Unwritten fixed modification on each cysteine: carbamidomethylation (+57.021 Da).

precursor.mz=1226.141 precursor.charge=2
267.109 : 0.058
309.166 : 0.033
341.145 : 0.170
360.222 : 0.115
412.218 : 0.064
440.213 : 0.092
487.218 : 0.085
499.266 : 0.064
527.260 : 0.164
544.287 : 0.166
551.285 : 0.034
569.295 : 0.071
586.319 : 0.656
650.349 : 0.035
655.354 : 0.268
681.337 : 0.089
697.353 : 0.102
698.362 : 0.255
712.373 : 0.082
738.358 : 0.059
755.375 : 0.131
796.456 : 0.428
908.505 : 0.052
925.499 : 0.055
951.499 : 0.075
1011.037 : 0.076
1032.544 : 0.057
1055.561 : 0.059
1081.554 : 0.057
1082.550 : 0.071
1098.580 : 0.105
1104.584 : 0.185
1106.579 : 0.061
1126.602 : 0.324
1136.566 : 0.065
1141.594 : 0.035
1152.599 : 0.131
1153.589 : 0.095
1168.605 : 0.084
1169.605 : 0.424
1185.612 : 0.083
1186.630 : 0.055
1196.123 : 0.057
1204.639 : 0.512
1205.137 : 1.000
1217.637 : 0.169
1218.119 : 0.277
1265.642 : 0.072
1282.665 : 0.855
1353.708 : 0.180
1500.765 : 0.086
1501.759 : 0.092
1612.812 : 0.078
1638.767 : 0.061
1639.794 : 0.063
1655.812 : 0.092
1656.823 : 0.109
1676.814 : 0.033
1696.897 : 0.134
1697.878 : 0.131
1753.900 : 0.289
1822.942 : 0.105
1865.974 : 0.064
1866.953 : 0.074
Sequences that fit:
1. [Carbamyl]-FLEHKGPVFAPPYEPLPENVK 80%
2. FLEHK[Carbamyl]GPVFAPPYEPLPENVK 20%
Peak annotations under the best match: int. EH at 267.109, int. PEN at 341.145, y3 at 360.222, int. PENV at 440.213, int. PPYE at 487.218, int. PLPEN at 551.285, y5-NH3 at 569.295, y5 at 586.319, int. PLPENV at 650.349, b5-NH3 at 681.337, int. PPYEPL at 697.353, b5 at 698.362, b6-NH3 at 738.358, b6 at 755.375, y7 at 796.456, y8 at 925.499, b8 at 951.499, b9-NH3 at 1081.554, b9-NH3 13C at 1082.550, b9 at 1098.580, b10-NH3 at 1152.599, y10-NH3 at 1168.605, b10 at 1169.605, y10 at 1185.612, parent-NH3++ at 1217.637, y11-NH3 at 1265.642, y11 at 1282.665, y12 at 1353.708, y13 at 1500.765, y13 13C at 1501.759, b14-NH3 at 1638.767, b14 at 1655.812, b14 13C at 1656.823, y15 at 1696.897, y16 at 1753.900, b16 at 1865.974

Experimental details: Species of origin: Homo sapiens. The sample: strain: LoVo. The proteins had been digested by trypsin. The experiment used HCD for fragmentation.